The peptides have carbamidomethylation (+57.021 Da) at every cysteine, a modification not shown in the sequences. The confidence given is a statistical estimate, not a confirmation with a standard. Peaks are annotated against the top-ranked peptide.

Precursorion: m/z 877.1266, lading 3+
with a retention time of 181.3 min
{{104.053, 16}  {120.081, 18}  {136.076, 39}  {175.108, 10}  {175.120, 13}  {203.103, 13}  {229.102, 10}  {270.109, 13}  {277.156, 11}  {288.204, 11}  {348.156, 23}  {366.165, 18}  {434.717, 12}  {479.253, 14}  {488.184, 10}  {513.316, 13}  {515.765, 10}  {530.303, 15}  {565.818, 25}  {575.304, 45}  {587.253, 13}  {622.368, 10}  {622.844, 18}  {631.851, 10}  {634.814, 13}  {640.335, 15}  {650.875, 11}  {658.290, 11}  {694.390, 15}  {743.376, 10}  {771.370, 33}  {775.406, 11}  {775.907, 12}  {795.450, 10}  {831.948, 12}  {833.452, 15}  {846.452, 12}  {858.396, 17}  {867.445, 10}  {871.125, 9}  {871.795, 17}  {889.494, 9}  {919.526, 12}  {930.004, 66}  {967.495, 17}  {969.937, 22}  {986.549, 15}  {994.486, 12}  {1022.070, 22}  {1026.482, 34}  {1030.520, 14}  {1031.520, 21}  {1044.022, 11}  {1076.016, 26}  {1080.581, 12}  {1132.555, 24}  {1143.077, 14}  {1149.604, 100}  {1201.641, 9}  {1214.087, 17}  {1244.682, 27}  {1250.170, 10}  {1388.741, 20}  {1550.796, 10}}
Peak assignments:
imm(M)	104.053
y1+	175.120
b2+	229.102
internal PDG	270.109
y2+	288.204
b5+	488.184
y9++	575.304
b6+	587.253
y10-H2O++	622.844
y10++	631.851
b7+	658.290
a8+	743.376
b8+	771.370
y13++	775.406
y13++ 13C	775.907
y6+	795.450
y14++	831.948
y23+++	833.452
precursor-H2O+++	871.125
y16++	930.004
b10+	967.495
y17++	986.549
y18++	1022.070
b11+	1080.581
y9+	1149.604
y10-H2O+	1244.682
Peptide: MPDGSVALPVLGETLPEQHLQELR, probability 98%
Elemental formula: C115H189N31O37S
Monoisotopic mass: 2628.3581 Da
Share of listed intensity explained: 47%
Bond coverage: 13 of 23
From protein: tRNA wybutosine-synthesizing protein 2 homolog (TRMT12, Q53H54)
Species: Homo sapiens

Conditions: The sample was taken from Homo sapiens. Conditions of this sample: material: cells; strain: 143B.TK- and its rho0 derivative (mixed); method: SILAC labelling, Q Exactive; silac mix: rho0 cells versus parental 143B.TK- cells. Enzyme used for proteolysis: trypsin. The method of fragmentation was HCD.